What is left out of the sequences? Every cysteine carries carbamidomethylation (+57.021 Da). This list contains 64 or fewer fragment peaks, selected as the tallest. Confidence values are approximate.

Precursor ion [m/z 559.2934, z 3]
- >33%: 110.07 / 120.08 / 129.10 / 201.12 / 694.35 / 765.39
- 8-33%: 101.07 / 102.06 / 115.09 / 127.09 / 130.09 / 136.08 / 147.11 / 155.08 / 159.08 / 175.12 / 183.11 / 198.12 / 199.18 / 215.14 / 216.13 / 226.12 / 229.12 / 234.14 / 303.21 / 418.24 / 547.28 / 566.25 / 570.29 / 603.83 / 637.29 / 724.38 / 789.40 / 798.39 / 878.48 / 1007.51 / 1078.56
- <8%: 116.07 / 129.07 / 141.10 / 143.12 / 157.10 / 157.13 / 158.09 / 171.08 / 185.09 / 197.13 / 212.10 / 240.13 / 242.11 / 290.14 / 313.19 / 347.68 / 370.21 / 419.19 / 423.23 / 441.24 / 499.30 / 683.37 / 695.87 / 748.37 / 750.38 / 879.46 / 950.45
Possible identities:
* VEGPSKAEIAFEDRK	firm, 99%
PTMs: none | Theoretical neutral mass: 1674.8577 Da | Error: +0.4 ppm | Intensity explained: 63% | Bond coverage: 12 of 14 | Organism: Homo sapiens | Precursor neutral mass: 1674.858 Da | Order not shown by the fragments: V1-E2, P4-S5
Explained peaks: immonium E at 102.06, immonium F at 120.08, internal GP-28 at 127.09, y1-18 at 129.10, y1-17 at 130.09, y1 at 147.11, internal GP at 155.08, internal PS-28 at 157.10, internal PS at 185.09, internal SK-18 at 198.12, a2 at 201.12, internal SK at 216.13, b2 at 229.12, internal GPS at 242.11, y2 at 303.21, internal PSK at 313.19, y5^2+ at 347.68, internal GPSK at 370.21, y3 at 418.24, y4 at 547.28, y10^2+ at 603.83, y5 at 694.35, y12^2+ at 695.87, y13^2+ at 724.38, y6-17 at 748.37, y6 at 765.39, b8 at 798.39, y7 at 878.48, y8 at 1007.51, y9 at 1078.56

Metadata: Material from Homo sapiens was analysed. Experimental condition: material: primary fibroblasts; treatment: interleukin 1-beta; extract: cytoplasmic fraction; method: Q Exactive, data-dependent, label-free. The method of fragmentation was HCD.